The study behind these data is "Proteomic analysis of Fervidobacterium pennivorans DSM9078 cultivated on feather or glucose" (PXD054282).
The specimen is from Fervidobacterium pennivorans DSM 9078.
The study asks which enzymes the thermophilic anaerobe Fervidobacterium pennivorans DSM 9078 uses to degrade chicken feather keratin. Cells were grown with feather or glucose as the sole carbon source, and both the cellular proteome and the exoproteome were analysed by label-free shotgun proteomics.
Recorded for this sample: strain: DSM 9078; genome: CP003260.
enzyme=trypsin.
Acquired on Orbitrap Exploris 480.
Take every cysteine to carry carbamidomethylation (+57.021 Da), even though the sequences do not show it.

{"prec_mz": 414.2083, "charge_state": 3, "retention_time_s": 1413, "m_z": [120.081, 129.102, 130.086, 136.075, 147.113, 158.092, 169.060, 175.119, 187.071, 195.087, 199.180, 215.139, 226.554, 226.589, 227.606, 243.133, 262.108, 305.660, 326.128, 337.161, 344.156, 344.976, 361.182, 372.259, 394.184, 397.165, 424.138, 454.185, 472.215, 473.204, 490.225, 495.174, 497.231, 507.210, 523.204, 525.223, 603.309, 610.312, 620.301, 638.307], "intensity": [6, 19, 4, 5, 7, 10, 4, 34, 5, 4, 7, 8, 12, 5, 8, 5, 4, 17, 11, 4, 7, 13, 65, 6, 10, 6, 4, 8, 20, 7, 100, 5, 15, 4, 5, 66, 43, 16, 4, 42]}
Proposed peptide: MGHAGAIIEGER (very high, 99%)
PTMs: none
Monoisotopic mass: 1239.6030 Da
Mass error: +0.1 ppm
Bond coverage: 8 of 11
Protein: Succinyl-CoA synthetase, alpha subunit (Ferpe_0306, H9UAA4)
Measured neutral mass: 1239.603 Da
Fragment matches:
490.225 y4
525.223 b6
361.182 y3
603.309 y5
638.307 b7
175.119 y1
472.215 y4-18
610.312 a7
497.231 a6
326.128 b3
158.092 y1-17
454.185 b5
215.139 internal-IE-28
344.156 y3-17
397.165 b4
187.071 internal-EG
243.133 internal-IE
507.210 b6-18
620.301 b7-18
169.060 internal-EG-18
337.161 internal-HAGA
195.087 internal-GH